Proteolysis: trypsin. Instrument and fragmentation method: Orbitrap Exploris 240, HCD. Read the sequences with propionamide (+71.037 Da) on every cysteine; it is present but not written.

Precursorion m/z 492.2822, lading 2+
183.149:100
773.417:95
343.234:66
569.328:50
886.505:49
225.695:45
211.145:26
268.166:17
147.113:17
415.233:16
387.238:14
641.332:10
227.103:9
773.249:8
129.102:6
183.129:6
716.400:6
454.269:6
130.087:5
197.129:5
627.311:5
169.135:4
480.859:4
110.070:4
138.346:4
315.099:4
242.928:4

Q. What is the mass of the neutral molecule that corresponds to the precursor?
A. 982.550 Da, found by subtracting 1.00728 from the m/z and multiplying the difference by 2.

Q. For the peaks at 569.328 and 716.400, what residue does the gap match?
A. Gap of 147.072 observed, consistent with residue mass 147.068 for phenylalanine (F).

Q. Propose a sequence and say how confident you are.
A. PLGFPEPVK 0.99

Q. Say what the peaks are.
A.
y1 147.11
y3 343.23
y5 569.33
y6 716.40
y7 773.42
y8 886.51
b2 211.15
b3 268.17
b4 415.23
b6 641.33
y1-H2O 129.10
y1-NH3 130.09
y4-H2O 454.27
a2 183.15
a4 387.24
PV-CO internal 169.14
PV internal 197.13
PE internal 227.10

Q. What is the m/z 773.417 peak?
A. You are looking at y7 at m/z 773.417, which corresponds to the last 7 residues (GFPEPVK), charge 1+.

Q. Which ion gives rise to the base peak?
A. m/z 183.149, ion a2, the first 2 residues (PL), charge 1+, minus CO.

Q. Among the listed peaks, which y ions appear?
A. y1, y3, y5, y6, y7 and y8.